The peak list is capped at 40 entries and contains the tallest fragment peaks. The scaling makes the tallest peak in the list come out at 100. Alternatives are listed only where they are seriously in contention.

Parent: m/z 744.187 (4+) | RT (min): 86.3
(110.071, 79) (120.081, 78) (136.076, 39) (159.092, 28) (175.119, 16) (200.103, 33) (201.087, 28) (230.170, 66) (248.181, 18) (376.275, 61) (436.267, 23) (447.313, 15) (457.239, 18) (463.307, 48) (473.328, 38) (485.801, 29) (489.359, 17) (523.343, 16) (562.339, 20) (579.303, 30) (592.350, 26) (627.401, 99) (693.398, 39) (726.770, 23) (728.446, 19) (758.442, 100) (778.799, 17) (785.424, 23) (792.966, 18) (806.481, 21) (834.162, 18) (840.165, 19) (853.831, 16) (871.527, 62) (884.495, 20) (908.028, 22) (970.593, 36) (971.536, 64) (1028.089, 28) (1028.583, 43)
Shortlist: {"[TMT6plex]-TLPDEVLTK[TMT6plex]EVEELILTESK[TMT6plex]": "confident"}
PTMs: a TMT 6/10/11-plex tag on the N-terminus, a TMT 6/10/11-plex tag on K9 and a TMT 6/10/11-plex tag on K20
Formula: C125[13C]12H232N25[15N]3O43
Theoretical neutral mass: 2972.7142 Da
Share of listed intensity explained: 35%
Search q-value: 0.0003
Protein match: Apoptosis inhibitor 5 (Api5, O35841)
Residues: 161-180
Organism: Mus musculus
Precursor neutral mass: 2972.719 Da
Peaks accounted for: intact tag at 230.170, y1 at 376.275, y2 at 463.307, b3-H2O at 523.343, y3 at 592.350, y4 at 693.398, b9++ at 728.446, b5 at 785.424, b10++ at 792.966, y5 at 806.481, b6 at 884.495, b13++ at 971.536, b14++ at 1028.089, b14++ M+1 at 1028.583

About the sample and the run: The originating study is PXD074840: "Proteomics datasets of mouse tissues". Organism: Mus musculus. The sample: strain: C57BL/6N; sex: male and female mixed in TMT set. Digestion enzyme: trypsin. Spectra were recorded on Orbitrap Exploris 240 using HCD fragmentation.